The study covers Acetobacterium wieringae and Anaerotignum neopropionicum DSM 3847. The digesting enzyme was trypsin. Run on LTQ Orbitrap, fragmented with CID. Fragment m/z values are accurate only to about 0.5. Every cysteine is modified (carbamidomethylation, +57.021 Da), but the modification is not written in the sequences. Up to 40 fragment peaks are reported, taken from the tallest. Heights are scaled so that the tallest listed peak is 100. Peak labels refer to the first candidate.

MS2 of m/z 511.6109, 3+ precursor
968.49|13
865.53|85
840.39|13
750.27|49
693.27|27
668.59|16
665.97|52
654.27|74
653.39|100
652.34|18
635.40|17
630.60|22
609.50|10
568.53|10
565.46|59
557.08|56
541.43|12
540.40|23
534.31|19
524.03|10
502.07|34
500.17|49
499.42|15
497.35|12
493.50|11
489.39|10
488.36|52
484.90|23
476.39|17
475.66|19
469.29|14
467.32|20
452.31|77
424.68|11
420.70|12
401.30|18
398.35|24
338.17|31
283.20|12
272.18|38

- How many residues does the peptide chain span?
  Its length is 14 residues.

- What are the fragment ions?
  338.17  y2 +YR
452.31  y3 +N
565.46  y4 +L
283.20  y4^2
693.27  y5 +Q
750.27  y6 +G
865.53  y7 +D
497.35  y8^2 +Q
568.53  y10^2 +AA
398.35  b4
469.29  b5 +A
540.40  b6 +A
668.59  b7 +Q
840.39  b9 +DG
420.70  b9^2
968.49  b10 +Q
484.90  b10^2
524.03  y9-H2O^2

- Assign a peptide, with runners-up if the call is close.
  KIGVAAQDGQLNYR (confidence 0.99)

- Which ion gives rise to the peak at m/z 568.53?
  The peak at m/z 568.53 comes from y10^2, that is, the last 10 residues (AAQDGQLNYR), charge 2+.

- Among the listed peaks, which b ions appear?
  b4, b5, b6, b7, b9 and b10.

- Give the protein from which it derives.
  HAMP domain-containing protein (FXB42_13780, A0A5D0WIE9, Acetobacterium wieringae), residues 425 to 438.